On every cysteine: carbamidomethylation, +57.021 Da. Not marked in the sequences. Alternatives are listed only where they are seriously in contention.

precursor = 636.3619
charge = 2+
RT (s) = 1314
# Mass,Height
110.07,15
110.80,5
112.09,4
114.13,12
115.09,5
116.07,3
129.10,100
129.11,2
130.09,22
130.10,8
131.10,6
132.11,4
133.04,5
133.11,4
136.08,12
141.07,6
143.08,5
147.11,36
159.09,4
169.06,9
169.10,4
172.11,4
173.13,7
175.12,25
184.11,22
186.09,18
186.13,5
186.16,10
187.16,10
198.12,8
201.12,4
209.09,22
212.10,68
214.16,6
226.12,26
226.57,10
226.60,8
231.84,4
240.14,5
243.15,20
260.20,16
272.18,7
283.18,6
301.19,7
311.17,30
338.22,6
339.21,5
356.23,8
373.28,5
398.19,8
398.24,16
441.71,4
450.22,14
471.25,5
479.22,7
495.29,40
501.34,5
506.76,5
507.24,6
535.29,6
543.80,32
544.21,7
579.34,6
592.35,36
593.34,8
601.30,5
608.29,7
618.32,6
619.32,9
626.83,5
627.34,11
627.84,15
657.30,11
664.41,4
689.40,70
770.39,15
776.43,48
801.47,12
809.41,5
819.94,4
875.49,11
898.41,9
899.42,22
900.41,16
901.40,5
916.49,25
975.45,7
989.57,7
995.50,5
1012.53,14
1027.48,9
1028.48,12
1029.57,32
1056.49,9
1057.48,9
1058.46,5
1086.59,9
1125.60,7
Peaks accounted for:
immonium H: 110.07
y1-H2O: 129.10
y1-NH3: 130.09
immonium Y: 136.08
y1: 147.11
b2-NH3: 226.12
b2: 243.15
y2: 260.20
b3-H2O: 338.22
b3-NH3: 339.21
b3: 356.23
y3: 373.28
b7-NH3++: 441.71
b7++: 450.22
b4: 471.25
y4: 501.34
b8++: 506.76
y9++: 579.34
precursor-NH3++: 627.84
y5: 664.41
y6: 801.47
b7: 899.42
y7: 916.49
b8-NH3: 995.50
b8: 1012.53
y8: 1029.57
b9: 1125.60
Interpretation: NKLDHYQILK (very high, 99%)
PTMs: none
Theoretical neutral mass: 1270.7034 Da
Precursor error: +4.6 ppm
Explained intensity: 35%
Backbone bonds with an ion: 9 of 9

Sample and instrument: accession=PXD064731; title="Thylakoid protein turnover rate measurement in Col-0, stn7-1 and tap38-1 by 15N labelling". The sample originates from Arabidopsis thaliana. Peptides were produced with trypsin as the protease. How were the spectra acquired? On Orbitrap Exploris 240, using HCD.